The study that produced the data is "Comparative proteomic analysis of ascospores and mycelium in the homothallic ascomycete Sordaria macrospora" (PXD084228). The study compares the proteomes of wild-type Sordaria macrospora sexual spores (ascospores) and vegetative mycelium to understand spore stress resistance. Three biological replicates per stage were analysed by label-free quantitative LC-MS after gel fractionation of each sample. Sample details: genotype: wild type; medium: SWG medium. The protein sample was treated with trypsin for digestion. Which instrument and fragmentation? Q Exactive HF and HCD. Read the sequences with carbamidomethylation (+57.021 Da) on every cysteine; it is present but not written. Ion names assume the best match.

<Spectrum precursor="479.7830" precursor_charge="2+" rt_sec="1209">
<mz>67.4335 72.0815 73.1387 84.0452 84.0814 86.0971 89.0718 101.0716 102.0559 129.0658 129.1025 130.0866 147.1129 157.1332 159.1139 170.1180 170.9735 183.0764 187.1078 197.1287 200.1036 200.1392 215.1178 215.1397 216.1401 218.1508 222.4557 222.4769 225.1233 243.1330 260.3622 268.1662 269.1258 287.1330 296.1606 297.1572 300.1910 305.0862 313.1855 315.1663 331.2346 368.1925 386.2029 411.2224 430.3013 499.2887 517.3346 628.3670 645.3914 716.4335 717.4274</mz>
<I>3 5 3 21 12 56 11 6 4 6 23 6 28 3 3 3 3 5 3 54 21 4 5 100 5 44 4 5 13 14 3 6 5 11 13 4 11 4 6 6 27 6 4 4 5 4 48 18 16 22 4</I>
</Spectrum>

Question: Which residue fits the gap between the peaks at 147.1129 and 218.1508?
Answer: Measured gap 71.0379 versus residue mass 71.0371: a match to alanine (A).

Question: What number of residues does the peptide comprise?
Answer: A total of 9 residues.

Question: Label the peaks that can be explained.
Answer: 72.08 = Imm-V | 84.05 = Imm-E-H2O | 84.08 = Imm-K-NH3 | 86.10 = Imm-L/I | 101.07 = Imm-Q | 102.06 = a1 | 129.10 = y1-H2O | 130.09 = y1-NH3 | 147.11 = y1 | 159.11 = int. SV-CO | 187.11 = int. SV | 200.10 = int. AQ | 200.14 = y2-H2O | 215.14 = a2 | 218.15 = y2 | 225.12 = b2-H2O | 243.13 = b2 | 269.13 = int. AQS-H2O | 287.13 = int. AQS | 296.16 = b3-H2O | 297.16 = int. QSV-H2O | 300.19 = int. SVI | 313.19 = int. LAQ | 315.17 = int. QSV | 331.23 = y3 | 386.20 = int. AQSV | 430.30 = y4 | 517.33 = y5 | 628.37 = y6-NH3 | 645.39 = y6 | 716.43 = y7

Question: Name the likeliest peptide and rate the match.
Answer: {"ELAQSVIAK": "near certain, 99%"}

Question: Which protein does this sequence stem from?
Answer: ATP synthase subunit 4 (SMACR_00437, A0A8S8ZMA4), residues 204 to 212.

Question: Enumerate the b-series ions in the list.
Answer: b2.

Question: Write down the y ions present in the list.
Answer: y1, y2, y3, y4, y5, y6 and y7.